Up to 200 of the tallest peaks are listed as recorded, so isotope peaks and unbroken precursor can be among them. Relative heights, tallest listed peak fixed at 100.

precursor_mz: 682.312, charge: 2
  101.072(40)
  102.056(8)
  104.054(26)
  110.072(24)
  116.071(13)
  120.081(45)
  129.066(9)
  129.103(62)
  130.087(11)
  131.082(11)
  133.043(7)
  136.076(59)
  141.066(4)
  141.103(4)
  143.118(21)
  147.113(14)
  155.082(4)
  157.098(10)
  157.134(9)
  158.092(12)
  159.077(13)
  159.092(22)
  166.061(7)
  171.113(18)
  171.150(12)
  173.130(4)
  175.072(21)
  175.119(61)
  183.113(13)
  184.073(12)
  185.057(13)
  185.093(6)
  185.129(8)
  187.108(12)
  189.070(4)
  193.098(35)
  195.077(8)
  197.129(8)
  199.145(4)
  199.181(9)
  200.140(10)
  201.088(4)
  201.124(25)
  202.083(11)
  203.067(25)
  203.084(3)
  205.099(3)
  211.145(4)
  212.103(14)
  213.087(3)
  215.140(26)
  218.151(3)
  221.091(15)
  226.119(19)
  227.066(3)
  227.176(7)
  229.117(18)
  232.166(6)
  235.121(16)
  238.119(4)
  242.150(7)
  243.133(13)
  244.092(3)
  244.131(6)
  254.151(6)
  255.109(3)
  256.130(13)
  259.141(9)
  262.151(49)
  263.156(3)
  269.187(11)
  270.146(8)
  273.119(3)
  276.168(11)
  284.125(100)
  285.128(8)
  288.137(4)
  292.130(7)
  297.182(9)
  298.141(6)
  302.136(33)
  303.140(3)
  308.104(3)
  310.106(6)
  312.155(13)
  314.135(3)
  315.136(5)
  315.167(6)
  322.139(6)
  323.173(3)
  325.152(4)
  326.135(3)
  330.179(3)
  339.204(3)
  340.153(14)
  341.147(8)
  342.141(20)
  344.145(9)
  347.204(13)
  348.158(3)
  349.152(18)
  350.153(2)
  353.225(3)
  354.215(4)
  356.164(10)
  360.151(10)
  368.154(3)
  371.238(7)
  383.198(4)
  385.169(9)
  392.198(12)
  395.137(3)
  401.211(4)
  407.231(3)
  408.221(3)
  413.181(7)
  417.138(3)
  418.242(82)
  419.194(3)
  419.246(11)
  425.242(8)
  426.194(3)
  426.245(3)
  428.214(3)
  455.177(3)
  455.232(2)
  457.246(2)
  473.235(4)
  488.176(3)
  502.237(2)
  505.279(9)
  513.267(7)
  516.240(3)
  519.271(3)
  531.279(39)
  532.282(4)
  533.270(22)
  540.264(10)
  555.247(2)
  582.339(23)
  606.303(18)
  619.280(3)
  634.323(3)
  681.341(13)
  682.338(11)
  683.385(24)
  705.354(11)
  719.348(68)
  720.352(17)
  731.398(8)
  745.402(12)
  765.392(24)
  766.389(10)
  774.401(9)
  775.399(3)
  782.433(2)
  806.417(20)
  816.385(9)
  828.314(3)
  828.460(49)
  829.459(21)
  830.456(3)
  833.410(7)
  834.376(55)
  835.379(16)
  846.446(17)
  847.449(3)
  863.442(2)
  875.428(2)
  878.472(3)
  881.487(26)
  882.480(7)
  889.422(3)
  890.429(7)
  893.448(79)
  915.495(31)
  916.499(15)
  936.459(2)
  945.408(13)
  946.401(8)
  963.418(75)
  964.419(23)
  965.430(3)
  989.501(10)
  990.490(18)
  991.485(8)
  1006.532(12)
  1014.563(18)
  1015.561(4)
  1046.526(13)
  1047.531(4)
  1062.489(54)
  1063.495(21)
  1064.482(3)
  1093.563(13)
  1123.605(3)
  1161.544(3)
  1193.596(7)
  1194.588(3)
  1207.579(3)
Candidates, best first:
#1 DSVVEDWDAATR, probability 99%
Modified residues: none
Formula: C57H86N16O23
Theoretical neutral mass: 1362.6052 Da
Backbone bonds with an ion: 10 of 11
From protein: Actin-related protein 4 (arp-4, Q7SHR0)
Residues the ladder does not order: D1-S2
Peak annotations: 284.125 is b3-H2O; 418.242 is y4; 963.418 is y8; 719.348 is y6; 175.119 is y1; 834.376 is y7; 1062.489 is y9; 302.136 is b3; 203.067 is b2; 964.419 is y8 M+1; 533.270 is y5; 159.092 is W immonium; 1063.495 is y9 M+1; 175.072 is a2; 226.119 is int. AAT-H2O; 720.352 is y6 M+1; 835.379 is y7 M+1; 945.408 is y8-H2O; 185.057 is b2-H2O; 347.204 is y3; 158.092 is y1-NH3; 419.246 is y4 M+1; 276.168 is y2; 344.145 is int. VED; 259.141 is y2-NH3; 285.128 is b3-H2O M+1; 102.056 is E immonium; 244.131 is int. AAT; 383.198 is b4-H2O; 330.179 is y3-NH3; 326.135 is int. VED-H2O; 516.240 is y5-NH3; 488.176 is int. DWDA; 303.140 is b3 M+1; 965.430 is y8 M+2

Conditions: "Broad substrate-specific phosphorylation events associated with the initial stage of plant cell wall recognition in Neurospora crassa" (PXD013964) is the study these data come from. The biological source of the sample is Neurospora crassa. Conditions of this sample: strain: FGSC 2489; genotype: wild type; medium: Vogel's salts, pre-grown on 2% sucrose; treatment: cellobiose; dose: 0.5%; time: 2 minute. The sample was digested using trypsin. Acquired on Q Exactive.